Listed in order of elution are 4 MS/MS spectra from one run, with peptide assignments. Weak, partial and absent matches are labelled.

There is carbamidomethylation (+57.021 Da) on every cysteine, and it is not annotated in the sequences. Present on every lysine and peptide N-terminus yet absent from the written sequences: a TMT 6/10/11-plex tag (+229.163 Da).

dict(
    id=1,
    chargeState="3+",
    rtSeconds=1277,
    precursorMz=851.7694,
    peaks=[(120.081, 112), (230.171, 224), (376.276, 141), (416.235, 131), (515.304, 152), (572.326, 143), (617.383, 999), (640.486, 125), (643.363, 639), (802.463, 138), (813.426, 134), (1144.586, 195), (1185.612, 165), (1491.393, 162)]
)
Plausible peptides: {"GEVGAP(+15.99)GPAGFAGPP(+15.99)GGNGQP(+15.99)GAK": "35%", "other": "65%"}
What each peak is:
617.383	y4
643.363	b5
230.171	cleaved tag
1185.612	b11
515.304	b3
572.326	b4
376.276	y1
802.463	y6
813.426	b7
416.235	b2
120.081	imm(F)

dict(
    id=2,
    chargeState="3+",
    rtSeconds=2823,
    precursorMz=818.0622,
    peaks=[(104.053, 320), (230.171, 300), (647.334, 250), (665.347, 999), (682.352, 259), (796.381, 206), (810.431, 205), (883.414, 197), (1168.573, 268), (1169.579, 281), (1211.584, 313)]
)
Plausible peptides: {"NFSSMSTSAVPMGSRSSVSFR as its M+1 isotope": "60%", "other": "40%"}
What each peak is:
665.347	b4
104.053	imm(M)
230.171	cleaved tag
682.352	y6
647.334	b4-H2O
796.381	b5
883.414	b6

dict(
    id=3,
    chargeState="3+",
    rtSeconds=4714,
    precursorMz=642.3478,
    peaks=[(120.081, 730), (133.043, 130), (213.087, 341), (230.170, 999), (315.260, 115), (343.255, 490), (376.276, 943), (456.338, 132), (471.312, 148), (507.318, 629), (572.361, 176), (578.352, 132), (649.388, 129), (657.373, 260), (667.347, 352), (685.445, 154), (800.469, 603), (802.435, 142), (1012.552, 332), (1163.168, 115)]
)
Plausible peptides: {"LQTLDPDFVCMK": "90%"}
Chemical formula: C80[13C]8H143N17[15N]2O24S2 | Monoisotopic mass: 1924.0204 Da | Matched intensity: 87% | Backbone bonds with an ion: 9 of 11
What each peak is:
230.170	cleaved tag
376.276	y1
120.081	imm(F)
507.318	y2
800.469	b5
343.255	b1
667.347	y3
213.087	int DP
1012.552	b7
572.361	b3
685.445	b4
471.312	b2
133.043	imm(C(cam))
315.260	a1

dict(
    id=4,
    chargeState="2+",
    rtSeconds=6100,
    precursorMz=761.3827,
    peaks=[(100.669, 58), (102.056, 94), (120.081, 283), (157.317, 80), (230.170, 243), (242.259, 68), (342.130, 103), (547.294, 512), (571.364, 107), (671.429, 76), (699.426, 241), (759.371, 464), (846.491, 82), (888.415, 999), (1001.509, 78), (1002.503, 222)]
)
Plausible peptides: unidentified

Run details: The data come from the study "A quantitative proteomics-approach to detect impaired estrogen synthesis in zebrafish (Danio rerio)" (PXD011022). Taxonomy: Danio rerio. Zebrafish were exposed for 21 days to the aromatase inhibitor fadrozole at 0, 0.1, 1 and 10 µg/L in a fish short-term reproduction assay to link aromatase inhibition with reproductive effects. Liver and gonad proteomes of each sex were quantified by TMT-6plex, with the dose groups and replicates pooled into one multiplexed run per tissue. The sample: material: liver; time: 21 days exposure. Cleaved with trypsin. The instrument in this experiment was Q Exactive.